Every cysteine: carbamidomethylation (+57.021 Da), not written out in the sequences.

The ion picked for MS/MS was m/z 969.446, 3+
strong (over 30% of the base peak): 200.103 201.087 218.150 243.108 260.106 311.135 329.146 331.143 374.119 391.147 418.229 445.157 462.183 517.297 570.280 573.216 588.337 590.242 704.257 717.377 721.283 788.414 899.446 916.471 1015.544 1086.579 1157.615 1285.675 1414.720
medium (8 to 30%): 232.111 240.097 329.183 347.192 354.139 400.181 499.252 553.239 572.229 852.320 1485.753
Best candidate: QMMAQMMAQQNQAEQAAVQAEAVAEAK
Chance of being right: 99%
Molecular formula: C117H196N36O42S4 | Intensity explained: 92% | Protein match: Protein translocase subunit SecA 1 (secA1, Q5LWK0) | Protein positions: 833-859 | Species: Ruegeria pomeroyi
Peaks accounted for: y2+ 218.150, y3+ 347.192, y4+ 418.229, y5+ 517.297, y6+ 588.337, y7+ 717.377, y8+ 788.414, y9+ 916.471, y10+ 1015.544, y11+ 1086.579, y12+ 1157.615, y13+ 1285.675, y14+ 1414.720, y15+ 1485.753, b2+ 260.106, b3+ 391.147, b4+ 462.183, b5+ 590.242, b6+ 721.283, b7+ 852.320, y3-H2O+ 329.183, y9-NH3+ 899.446, b3-NH3+ 374.119, b4-NH3+ 445.157, b5-H2O+ 572.229, b5-NH3+ 573.216, b6-NH3+ 704.257, a2+ 232.111, internal AQ 200.103, internal AE 201.087, internal QN 243.108, internal QAE-H2O 311.135, internal QAE 329.146, internal MAQ 331.143, internal AEQA 400.181

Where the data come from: Species in the dataset: Alteromonas macleodii and Ruegeria pomeroyi DSS-3. Recorded for this sample: strain: DSS-3; material: cells; medium: glucose + acetate. Digestion of the proteins employed trypsin. The data come from Orbitrap Fusion.